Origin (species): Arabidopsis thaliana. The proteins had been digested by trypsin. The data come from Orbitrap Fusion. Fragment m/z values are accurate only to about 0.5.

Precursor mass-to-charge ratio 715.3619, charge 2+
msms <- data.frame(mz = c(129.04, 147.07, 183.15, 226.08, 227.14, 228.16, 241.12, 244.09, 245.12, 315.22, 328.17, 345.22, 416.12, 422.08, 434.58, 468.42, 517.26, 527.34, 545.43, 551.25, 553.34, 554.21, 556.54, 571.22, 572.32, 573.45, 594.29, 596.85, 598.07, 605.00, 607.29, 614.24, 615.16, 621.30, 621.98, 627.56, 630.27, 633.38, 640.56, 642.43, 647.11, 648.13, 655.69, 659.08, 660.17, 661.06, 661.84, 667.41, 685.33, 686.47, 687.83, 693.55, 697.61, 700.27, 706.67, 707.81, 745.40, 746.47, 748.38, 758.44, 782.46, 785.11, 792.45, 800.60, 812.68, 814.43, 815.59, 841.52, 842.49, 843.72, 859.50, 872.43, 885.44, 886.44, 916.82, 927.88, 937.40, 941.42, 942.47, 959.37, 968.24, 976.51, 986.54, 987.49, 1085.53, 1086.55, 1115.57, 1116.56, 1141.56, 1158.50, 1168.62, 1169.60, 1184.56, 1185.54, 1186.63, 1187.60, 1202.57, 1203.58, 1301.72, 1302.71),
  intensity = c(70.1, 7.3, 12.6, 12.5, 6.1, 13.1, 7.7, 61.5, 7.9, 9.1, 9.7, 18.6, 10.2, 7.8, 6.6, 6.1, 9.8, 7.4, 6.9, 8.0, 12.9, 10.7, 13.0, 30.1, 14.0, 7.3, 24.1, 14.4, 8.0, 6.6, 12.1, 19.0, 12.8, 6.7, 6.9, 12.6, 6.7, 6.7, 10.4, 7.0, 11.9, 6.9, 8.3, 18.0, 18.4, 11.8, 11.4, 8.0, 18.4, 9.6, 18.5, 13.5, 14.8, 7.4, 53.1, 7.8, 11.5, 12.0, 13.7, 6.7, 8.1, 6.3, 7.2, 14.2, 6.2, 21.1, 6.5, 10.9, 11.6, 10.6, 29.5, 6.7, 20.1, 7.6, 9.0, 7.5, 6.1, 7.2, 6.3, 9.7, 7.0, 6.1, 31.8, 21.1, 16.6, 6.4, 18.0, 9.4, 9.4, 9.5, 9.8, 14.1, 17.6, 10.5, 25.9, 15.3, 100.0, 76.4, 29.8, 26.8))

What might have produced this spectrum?
KVSETAENPETPK [secure, 99%]

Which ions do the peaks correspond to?
  129.04 y1-H2O
  147.07 y1
  226.08 y2-H2O
  228.16 b2
  244.09 y2
  315.22 b3
  328.17 y3-NH3
  345.22 y3
  517.26 a5
  527.34 b5-H2O
  545.43 b5
  553.34 y5-H2O
  571.22 y5
  572.32 y5 13C
  667.41 y6-H2O
  685.33 y6
  686.47 y6 13C
  706.67 parent-H2O^2+
  745.40 b7
  814.43 y7
  815.59 y7 13C
  841.52 b8-H2O
  842.49 b8-NH3
  859.50 b8
  885.44 y8
  886.44 y8 13C
  986.54 y9
  987.49 y9 13C
  1085.53 b10
  1086.55 b10 13C
  1115.57 y10
  1116.56 y10 13C
  1168.62 b11-H2O
  1169.60 b11-NH3
  1184.56 y11-H2O
  1186.63 b11
  1187.60 b11 13C
  1202.57 y11
  1203.58 y11 13C
  1301.72 y12
  1302.71 y12 13C

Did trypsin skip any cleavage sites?
After K1; 1 in total.

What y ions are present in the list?
y1, y2, y3, y5, y6, y7, y8, y9, y10, y11 and y12.